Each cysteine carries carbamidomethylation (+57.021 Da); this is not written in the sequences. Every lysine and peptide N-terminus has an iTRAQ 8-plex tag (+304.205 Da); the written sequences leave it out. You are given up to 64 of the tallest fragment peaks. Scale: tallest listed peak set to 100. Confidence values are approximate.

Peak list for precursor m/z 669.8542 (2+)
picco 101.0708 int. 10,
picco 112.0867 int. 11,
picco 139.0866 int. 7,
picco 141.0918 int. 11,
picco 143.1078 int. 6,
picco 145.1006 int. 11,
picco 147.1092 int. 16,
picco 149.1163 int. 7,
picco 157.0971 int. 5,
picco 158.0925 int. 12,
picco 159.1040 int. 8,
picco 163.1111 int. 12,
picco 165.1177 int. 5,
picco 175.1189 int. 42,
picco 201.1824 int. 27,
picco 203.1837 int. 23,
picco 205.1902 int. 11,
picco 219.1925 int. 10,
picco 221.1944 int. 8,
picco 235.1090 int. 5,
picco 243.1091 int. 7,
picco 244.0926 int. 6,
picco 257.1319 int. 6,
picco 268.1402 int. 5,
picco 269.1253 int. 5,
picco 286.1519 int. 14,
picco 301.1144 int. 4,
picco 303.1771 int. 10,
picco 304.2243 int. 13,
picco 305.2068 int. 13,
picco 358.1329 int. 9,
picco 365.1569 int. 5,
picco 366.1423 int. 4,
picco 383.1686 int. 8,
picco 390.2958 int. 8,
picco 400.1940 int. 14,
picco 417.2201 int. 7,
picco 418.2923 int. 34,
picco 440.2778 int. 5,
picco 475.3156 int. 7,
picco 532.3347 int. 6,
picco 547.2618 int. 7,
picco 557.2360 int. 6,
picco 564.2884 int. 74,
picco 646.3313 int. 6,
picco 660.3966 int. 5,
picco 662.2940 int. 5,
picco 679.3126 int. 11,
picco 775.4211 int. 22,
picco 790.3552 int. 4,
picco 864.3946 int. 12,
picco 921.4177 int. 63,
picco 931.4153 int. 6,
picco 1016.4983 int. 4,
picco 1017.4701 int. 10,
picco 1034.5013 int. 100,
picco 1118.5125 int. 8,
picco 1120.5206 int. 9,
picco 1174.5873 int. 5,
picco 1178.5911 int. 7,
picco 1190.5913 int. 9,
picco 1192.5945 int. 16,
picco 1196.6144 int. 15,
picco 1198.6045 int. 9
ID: LGGQDFNQR (confidence 0.99)
Precursor mass error: -4.2 ppm
Intensity explained: 48%
Backbone bonds with an ion: 8 of 8
Observed mass: 1337.694 Da
Residues the ladder does not order: none
Fragment ions: y1+ 175.1189 | y2+ 303.1771 | y3+ 417.2201 | y4+ 564.2884 | y5+ 679.3126 | y7+ 864.3946 | y8+ 921.4177 | b1+ 418.2923 | b2+ 475.3156 | b3+ 532.3347 | b4+ 660.3966 | b5+ 775.4211 | y1-NH3+ 158.0925 | y2-NH3+ 286.1519 | y3-NH3+ 400.1940 | y4-NH3+ 547.2618 | y5-NH3+ 662.2940 | y6-NH3+ 790.3552 | a1+ 390.2958 | internal NQ 243.1091 | internal QD 244.0926 | internal GQD 301.1144 | internal GGQD 358.1329 | imm. Q 101.0708 | imm. R-NH3 112.0867

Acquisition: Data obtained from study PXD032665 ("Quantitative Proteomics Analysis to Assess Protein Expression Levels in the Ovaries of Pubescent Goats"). Sample origin: Capra hircus. Sample conditions: strain: Anhui white goat; material: ovary; itraq mix: prepubertal and pubertal ovaries. The enzyme used for digestion was trypsin. The spectra were recorded on Q Exactive HF.